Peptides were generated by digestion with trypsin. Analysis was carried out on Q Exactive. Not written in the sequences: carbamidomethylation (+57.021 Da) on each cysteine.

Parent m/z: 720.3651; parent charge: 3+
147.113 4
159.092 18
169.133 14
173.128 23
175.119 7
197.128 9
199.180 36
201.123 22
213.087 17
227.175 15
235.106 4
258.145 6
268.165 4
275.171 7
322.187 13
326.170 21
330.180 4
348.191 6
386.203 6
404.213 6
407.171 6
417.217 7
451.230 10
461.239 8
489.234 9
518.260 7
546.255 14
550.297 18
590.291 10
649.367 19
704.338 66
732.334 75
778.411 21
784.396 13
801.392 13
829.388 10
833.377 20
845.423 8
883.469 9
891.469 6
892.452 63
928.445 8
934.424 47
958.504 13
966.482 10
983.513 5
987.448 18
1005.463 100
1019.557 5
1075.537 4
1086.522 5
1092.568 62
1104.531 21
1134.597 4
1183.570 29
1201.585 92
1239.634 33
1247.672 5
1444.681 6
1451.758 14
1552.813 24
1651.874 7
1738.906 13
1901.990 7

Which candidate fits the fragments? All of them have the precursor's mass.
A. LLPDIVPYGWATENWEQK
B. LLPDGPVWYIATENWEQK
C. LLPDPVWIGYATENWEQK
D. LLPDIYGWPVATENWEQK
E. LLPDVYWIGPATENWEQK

LLPDIYGWPVATENWEQK, listed as D. The counts of b and y ions that match are 9 for A, 9 for B, 9 for C, 13 for D and 9 for E.

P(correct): 0.99
Interpreted peaks: [(1005.463, "y8"), (1201.585, "y10"), (732.334, "int PDIYGW"), (704.338, "y5"), (934.424, "y7"), (199.180, "a2"), (1183.570, "y10-18"), (1104.531, "y9"), (326.170, "int LPD"), (833.377, "y6"), (987.448, "y8-18"), (159.092, "imm. W"), (213.087, "int PD"), (227.175, "b2"), (169.133, "int PV-28"), (546.255, "int PDIYG"), (958.504, "b8"), (590.291, "y4"), (197.128, "int PV"), (489.234, "int PDIY"), (275.171, "y2"), (258.145, "y2-17"), (404.213, "y3"), (407.171, "int YGW"), (1444.681, "y12"), (386.203, "y3-18"), (1086.522, "y9-18"), (147.113, "y1"), (268.165, "int PVA")]